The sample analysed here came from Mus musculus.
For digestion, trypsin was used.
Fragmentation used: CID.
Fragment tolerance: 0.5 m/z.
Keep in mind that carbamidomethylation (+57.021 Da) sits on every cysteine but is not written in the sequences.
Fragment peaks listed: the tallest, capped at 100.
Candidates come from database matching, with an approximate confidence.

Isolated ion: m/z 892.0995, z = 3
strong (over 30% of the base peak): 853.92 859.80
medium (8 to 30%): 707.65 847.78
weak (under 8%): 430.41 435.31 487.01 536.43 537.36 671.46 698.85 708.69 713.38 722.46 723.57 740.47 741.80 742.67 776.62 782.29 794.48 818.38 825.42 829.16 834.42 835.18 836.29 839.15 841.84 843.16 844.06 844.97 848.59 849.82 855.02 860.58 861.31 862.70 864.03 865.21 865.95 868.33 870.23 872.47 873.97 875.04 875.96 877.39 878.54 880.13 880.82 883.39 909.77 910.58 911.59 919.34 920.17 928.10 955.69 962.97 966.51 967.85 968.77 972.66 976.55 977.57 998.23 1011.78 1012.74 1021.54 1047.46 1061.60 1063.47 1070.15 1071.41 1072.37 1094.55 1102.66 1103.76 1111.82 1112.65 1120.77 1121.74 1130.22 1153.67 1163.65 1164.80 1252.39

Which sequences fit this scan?
ATSRPINLGPSS[+79.9663]PNTEIHWTPYR, fairly high

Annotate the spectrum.
precursor-H3PO4+++: 859.80
y(11)++: 707.65
b(12)-H3PO4+: 1163.65
b(12)-H3PO4+ isotope: 1164.80
y(4)+: 536.43
b(19)++: 1070.15
b(9)+: 910.58
y(3)+: 435.31
b(11)+: 1094.55
y(4)+ isotope: 537.36

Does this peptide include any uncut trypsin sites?
None were missed.